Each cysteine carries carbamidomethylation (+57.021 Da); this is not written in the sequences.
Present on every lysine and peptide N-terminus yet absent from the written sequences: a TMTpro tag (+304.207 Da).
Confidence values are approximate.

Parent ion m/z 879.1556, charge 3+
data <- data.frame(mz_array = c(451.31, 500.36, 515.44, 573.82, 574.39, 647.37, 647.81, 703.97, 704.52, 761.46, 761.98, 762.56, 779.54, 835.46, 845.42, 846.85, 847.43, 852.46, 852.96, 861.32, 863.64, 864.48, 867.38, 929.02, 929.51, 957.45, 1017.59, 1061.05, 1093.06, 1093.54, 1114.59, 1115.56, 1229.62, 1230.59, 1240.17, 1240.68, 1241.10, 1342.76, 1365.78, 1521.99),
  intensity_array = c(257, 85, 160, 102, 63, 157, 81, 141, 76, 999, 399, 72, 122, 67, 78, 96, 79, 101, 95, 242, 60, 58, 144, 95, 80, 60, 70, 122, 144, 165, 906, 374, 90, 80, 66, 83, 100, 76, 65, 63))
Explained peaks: 500.36 (b3^2 or y8-H2O^2), 515.44 (y4), 573.82 (b4^2), 647.37 (b5^2), 703.97 (b6^2), 761.46 (b7^2), 1017.59 (y8), 1061.05 (b12^2), 1114.59 (y9), 1115.56 (y9+i), 1229.62 (y10), 1230.59 (y10+i), 1342.76 (y11), 1521.99 (b7)
Call: KYVFFLDPCNLDLINR (strong)
Elemental formula: C110[13C]14H193N25[15N]4O31S | Intensity explained: 54% | Bonds covered: 6 of 15 | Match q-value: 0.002 | Species: Homo sapiens | Observed mass: 2634.445 Da

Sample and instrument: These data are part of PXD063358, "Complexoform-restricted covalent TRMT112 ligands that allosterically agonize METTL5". The sample comes from Homo sapiens. Recorded for this sample: strain: Ramos; material: cells; extract: streptavidin enrichment of probe-labelled proteins (protein-directed ABPP); method: TMT multiplex, MS3, Orbitrap; multiplexed conditions: DMSO or competitors FWG-1A, FWG-1B, FWG-2A, FWG-2B (50 µM, 3 h) followed by alkyne probes FWG-3A, FWG-3B, FWG-4A, FWG-4B (10 µM, 1 h); fraction: 01. Enzyme: trypsin. MS2 fragmentation method: CID. Expect fragment mass errors of up to 0.5 m/z.